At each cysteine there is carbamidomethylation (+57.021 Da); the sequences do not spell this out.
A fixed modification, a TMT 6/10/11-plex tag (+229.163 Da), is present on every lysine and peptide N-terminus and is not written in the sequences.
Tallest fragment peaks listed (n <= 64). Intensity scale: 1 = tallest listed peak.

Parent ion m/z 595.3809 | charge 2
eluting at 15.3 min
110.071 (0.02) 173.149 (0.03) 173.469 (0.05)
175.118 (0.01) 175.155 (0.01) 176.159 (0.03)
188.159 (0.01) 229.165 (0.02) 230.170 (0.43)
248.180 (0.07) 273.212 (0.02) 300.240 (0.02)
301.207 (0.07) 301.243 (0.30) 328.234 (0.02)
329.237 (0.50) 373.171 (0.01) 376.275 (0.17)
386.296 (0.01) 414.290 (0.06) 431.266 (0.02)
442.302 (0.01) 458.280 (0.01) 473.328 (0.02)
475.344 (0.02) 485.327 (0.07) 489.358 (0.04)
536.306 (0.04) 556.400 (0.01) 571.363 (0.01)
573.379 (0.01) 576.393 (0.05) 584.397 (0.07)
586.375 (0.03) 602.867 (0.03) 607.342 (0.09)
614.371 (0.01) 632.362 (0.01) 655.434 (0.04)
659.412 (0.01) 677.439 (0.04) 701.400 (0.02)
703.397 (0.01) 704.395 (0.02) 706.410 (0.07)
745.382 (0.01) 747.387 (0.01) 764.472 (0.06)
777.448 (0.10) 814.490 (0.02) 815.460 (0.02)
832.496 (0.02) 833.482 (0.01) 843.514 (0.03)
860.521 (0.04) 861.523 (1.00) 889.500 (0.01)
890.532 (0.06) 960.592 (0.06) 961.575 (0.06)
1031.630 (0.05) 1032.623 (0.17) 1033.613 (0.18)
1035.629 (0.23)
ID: VPSTSIK
Confidence in the match: high, 99%
Formula: C48[13C]8H98N10[15N]2O15; Calculated mass: 1188.7484 Da; Error: -0.9 ppm; Measured neutral mass: 1188.747 Da; Order not shown by the fragments: none
Peaks accounted for: 861.523 y6; 329.237 b1; 230.170 whole tag; 301.243 a1; 376.275 y1; 485.327 a3; 764.472 y5; 576.393 y3; 489.358 y2; 677.439 y4; 843.514 y6-H2O; 586.375 parent-H2O(2+); 701.400 b5; 814.490 b6; 431.266 y6(2+); 373.171 int PSTS; 614.371 b4
Looks chimeric with: AIAVACK, charge 2, m/z 595.87; its peaks: 414.290 b2; 536.306 y2; 584.397 b4; 607.342 y3; 655.434 b5; 706.410 y4; 777.448 y5; 815.460 b6; 890.532 y6

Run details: The origin of the sample is Thermochaetoides thermophila. The sample: strain: CGMCC 3.17990; material: mycelium; medium: CCM medium; time: 3 days growth; temperature: 30, 50 and 55 °C mixed in one TMT set; fraction: 2. The protein sample was treated with trypsin for digestion. Fragment spectra were generated by HCD and measured on Q Exactive Plus.